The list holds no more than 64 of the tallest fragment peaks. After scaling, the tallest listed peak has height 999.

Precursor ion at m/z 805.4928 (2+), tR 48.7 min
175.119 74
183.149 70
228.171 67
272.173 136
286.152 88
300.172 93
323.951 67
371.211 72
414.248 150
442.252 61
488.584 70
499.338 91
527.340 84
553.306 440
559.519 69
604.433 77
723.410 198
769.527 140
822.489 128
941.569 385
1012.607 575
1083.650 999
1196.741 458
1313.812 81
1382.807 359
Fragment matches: 175.119 = y1, 228.171 = b2, 272.173 = internal-WI-CO, 286.152 = internal-VW, 300.172 = internal-WI, 414.248 = b3, 499.338 = a4, 527.340 = b4, 769.527 = y7, 941.569 = y9, 1012.607 = y10, 1083.650 = y11, 1196.741 = y12, 1382.807 = y13
Best match: KVWIAAGDIVLVGLR
Conf.: 99%
Lower-ranked matches: none
Modified residues: none
Calculated mass: 1608.9715 Da
Error: -0.3 ppm
Backbone bonds with an ion: 7 of 14
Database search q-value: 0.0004

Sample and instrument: The sample was prepared from Arabidopsis thaliana. Protease for the digest: trypsin.